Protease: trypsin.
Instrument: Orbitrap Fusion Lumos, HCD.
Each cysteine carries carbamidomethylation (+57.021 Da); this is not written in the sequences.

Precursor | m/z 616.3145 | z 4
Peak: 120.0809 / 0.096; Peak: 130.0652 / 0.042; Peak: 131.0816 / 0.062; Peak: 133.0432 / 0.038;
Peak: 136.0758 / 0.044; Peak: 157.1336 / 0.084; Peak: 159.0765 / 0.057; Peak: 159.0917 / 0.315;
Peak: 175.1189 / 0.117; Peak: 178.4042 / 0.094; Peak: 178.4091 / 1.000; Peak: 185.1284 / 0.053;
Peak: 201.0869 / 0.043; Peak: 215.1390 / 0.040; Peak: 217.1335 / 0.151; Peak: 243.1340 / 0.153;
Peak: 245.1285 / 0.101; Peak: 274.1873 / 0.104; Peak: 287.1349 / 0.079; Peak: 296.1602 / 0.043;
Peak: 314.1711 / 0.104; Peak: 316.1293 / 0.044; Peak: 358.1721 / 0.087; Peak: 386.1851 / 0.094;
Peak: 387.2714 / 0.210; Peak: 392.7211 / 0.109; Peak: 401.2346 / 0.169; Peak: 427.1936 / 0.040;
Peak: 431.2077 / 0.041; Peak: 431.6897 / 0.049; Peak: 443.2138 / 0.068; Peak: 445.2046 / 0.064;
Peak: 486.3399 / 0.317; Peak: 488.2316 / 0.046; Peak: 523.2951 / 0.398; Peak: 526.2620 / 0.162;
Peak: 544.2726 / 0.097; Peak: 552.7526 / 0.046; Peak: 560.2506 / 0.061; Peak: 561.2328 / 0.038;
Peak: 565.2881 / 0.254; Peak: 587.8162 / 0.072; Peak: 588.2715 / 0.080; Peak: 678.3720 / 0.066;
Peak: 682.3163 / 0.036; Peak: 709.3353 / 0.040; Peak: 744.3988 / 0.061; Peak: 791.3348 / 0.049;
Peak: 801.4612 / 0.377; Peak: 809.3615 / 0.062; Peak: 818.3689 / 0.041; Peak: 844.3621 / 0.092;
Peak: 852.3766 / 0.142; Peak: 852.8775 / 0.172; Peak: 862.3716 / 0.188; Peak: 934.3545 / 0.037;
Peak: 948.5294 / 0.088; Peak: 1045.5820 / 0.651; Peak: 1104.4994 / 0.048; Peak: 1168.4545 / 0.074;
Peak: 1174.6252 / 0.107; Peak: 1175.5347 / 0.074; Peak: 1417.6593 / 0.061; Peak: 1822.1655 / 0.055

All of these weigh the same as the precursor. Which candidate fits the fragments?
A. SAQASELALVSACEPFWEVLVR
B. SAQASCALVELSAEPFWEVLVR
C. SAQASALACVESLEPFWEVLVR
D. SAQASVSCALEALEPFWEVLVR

Answer: D
Matches (b and y ions) = 16 for A, 16 for B, 17 for C and 22 for D.

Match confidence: secure
Fragment matches:
mz,ion
120.0809,Imm-F
131.0816,a2
133.0432,Imm-C(cam)
157.1336,internal AL-CO
159.0765,b2
159.0917,Imm-W
175.1189,y1
185.1284,internal AL
201.0869,internal EA
215.1390,internal LE-CO
217.1335,internal PF-CO
243.1340,internal LE
245.1285,internal PF
274.1873,y2
287.1349,b3
296.1602,internal ALE-H2O
314.1711,internal ALE
316.1293,internal WE
358.1721,b4
387.2714,y3
392.7211,y6-NH3^2
401.2346,y6^2
427.1936,b5-H2O
431.2077,internal PFW
443.2138,internal EALE
445.2046,b5
486.3399,y4
523.2951,y8^2
526.2620,b6-H2O
544.2726,b6
560.2506,internal EPFW
587.8162,y9^2
744.3988,y12^2
791.3348,b8
801.4612,y6
844.3621,b9-H2O
862.3716,b9
948.5294,y7
1045.5820,y8
1104.4994,b11
1174.6252,y9
1175.5347,b12
1417.6593,b14